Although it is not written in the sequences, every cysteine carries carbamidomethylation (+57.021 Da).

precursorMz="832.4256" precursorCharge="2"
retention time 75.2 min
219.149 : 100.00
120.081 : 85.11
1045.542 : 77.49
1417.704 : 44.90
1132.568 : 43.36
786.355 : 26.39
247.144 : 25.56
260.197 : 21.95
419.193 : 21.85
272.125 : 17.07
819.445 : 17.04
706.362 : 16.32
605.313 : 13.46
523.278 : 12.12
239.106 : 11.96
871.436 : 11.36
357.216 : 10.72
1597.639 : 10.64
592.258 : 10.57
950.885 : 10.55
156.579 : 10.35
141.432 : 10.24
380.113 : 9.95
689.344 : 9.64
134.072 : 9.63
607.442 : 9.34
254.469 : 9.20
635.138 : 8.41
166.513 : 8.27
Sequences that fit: {"FVGDLSPEITTEDIK": 0.99}
PTMs: none
Precursor neutral mass: 1662.837 Da
Residues whose order the peaks leave open: F1-V2, G3-D4, P7-E8, T11-D13, I14-K15
Peak identities:
219.149 : 100.00 a2
120.081 : 85.11 imm. F
1045.542 : 77.49 y9
1417.704 : 44.90 y13
1132.568 : 43.36 y10
786.355 : 26.39 ?
247.144 : 25.56 b2
260.197 : 21.95 y2
419.193 : 21.85 b4
272.125 : 17.07 internal VGD
819.445 : 17.04 y7
706.362 : 16.32 y6
605.313 : 13.46 y5
523.278 : 12.12 y9++
239.106 : 11.96 ?
871.436 : 11.36 ?
357.216 : 10.72 y3-H2O
1597.639 : 10.64 ?
592.258 : 10.57 ?
950.885 : 10.55 ?
156.579 : 10.35 ?
141.432 : 10.24 ?
380.113 : 9.95 ?
689.344 : 9.64 ?
134.072 : 9.63 ?
607.442 : 9.34 ?
254.469 : 9.20 ?
635.138 : 8.41 ?
166.513 : 8.27 ?

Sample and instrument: Origin (species): Homo sapiens. Experimental condition: strain: SMS-CTR; material: rhabdomyosarcoma cell line; genotype: HRAS Q61K mutant; extract: multiplexed kinase inhibitor bead enrichment. Proteins were cut into peptides with trypsin. Which instrument and fragmentation? Q Exactive HF and HCD.